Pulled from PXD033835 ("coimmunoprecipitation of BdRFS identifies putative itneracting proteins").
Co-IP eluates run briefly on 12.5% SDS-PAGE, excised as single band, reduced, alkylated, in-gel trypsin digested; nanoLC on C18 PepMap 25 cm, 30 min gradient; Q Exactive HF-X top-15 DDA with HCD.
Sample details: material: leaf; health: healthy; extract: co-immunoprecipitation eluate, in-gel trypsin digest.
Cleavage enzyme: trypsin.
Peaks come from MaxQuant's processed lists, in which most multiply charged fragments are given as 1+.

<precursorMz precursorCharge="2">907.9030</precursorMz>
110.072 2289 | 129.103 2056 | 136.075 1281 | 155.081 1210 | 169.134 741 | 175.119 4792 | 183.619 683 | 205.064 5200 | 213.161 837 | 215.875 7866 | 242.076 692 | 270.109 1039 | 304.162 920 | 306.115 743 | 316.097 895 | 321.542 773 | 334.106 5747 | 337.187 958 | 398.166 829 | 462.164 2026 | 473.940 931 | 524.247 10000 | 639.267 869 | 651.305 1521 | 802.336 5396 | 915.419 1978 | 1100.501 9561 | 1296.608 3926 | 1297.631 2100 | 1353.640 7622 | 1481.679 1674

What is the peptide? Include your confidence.
1) M(+15.99)GEQGPVGQIYDGYER | 99%

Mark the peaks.
175.119,y1
304.162,y2
524.247,y4
639.267,y5
802.336,y6
915.419,y7
1100.501,y9
1296.608,y11
1353.640,y12
205.064,b2
334.106,b3
462.164,b4
270.109,b3-CH4SO
316.097,b3-H2O
398.166,b4-CH4SO
651.305,b7-CH4SO
306.115,a3
155.081,int(GP)
136.075,Imm-Y

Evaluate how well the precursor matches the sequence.
By calculation the m/z is 907.9043, which means an error of -1.5 ppm.

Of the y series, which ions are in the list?
y1, y2, y4, y5, y6, y7, y9, y11 and y12.

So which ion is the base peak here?
That peak, m/z 524.247, is y4: the last 4 residues (GYER), charge 1+.